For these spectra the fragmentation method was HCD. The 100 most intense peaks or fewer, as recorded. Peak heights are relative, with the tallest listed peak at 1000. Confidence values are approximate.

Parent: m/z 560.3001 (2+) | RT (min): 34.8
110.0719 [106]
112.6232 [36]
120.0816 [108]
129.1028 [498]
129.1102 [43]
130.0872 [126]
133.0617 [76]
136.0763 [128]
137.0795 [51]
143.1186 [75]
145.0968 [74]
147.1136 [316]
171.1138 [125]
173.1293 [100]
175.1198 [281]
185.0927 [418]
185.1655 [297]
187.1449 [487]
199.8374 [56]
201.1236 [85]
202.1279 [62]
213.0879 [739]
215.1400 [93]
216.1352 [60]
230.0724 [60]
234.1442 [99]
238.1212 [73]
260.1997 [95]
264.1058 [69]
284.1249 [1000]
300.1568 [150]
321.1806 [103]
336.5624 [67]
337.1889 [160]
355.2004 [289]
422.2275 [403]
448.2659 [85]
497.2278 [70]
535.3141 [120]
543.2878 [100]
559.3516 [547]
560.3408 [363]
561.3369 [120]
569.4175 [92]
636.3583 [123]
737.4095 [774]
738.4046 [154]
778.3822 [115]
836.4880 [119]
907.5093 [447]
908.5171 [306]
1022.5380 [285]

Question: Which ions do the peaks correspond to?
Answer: y1-18 (129.1028) | y1-17 (130.0872) | AV-28 internal (143.1186) | y1 (147.1136) | AV internal (171.1138) | VT-28 internal (173.1293) | a2 (185.0927) | TI-28 internal (187.1449) | VT internal (201.1236) | b2 (213.0879) | TI internal (215.1400) | y2-18 (216.1352) | y2 (234.1442) | b3 (284.1249) | y3 (321.1806) | y4 (422.2275) | y5 (535.3141) | y6 (636.3583) | y7 (737.4095) | y8 (836.4880) | y9 (907.5093) | y9 iso1 (908.5171) | y10 (1022.5380)

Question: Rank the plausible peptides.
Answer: PDAVTTITSSK
Est. probability: 0.99